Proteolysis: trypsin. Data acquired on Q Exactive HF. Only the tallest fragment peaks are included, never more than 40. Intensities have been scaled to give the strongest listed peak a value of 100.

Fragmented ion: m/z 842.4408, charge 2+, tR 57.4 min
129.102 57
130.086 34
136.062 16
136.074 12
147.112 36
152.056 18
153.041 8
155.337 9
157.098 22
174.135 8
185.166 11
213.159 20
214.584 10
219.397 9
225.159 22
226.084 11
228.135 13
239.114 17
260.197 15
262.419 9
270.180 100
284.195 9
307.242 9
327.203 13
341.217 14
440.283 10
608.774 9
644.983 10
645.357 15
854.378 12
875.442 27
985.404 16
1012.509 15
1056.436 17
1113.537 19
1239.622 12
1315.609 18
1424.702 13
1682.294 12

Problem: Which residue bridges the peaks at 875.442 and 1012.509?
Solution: The residue mass of histidine (H) is 137.059, which matches the gap of 137.067.

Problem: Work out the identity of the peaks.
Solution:
* 147.112 = y1
* 260.197 = y2
* 645.357 = y6
* 875.442 = y8
* 1012.509 = y9
* 1113.537 = y10
* 1315.609 = y12
* 157.098 = b2
* 270.180 = b3
* 440.283 = b5
* 1239.622 = b12
* 1424.702 = b14
* 130.086 = y1-NH3
* 129.102 = a2
* 185.166 = internal VI-CO
* 213.159 = internal VI
* 239.114 = internal TH
* 284.195 = internal IVA

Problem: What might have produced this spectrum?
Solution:
- GVIVAMTHTEAENAIK (confidence 0.99)

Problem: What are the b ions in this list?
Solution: b2, b3, b5, b12 and b14.

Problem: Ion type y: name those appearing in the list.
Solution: y1, y2, y6, y8, y9, y10 and y12.